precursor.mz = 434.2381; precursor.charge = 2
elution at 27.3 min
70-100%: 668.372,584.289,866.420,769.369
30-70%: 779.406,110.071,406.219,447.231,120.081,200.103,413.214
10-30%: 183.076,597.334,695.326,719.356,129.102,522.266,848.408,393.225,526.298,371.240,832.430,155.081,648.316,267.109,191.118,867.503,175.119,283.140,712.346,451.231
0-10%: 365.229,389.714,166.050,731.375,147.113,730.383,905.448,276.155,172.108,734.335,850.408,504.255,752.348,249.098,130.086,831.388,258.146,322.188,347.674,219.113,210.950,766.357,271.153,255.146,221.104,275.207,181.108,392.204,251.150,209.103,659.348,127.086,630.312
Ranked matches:
* AQAALHEK | 0.99
Elemental formula: C37H62N12O12
Error: +0.7 ppm
Share of listed intensity explained: 38%
Residues the ladder does not order: A1-Q2
Peaks accounted for: {"110.071": "imm. H", "129.102": "y1-H2O", "130.086": "y1-NH3", "147.113": "y1", "172.108": "a2", "183.076": "b2-NH3", "200.103": "b2", "258.146": "y2-H2O", "276.155": "y2", "322.188": "int. ALH", "389.714": "y7-H2O²⁺", "393.225": "int. AALH", "413.214": "y3", "451.231": "int. ALHE", "526.298": "y4", "597.334": "y5", "668.372": "y6", "779.406": "y7-NH3"}

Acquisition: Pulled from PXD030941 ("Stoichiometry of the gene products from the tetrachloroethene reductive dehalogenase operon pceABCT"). Digestion of the proteins employed trypsin. Instrument of acquisition: Orbitrap Exploris 480.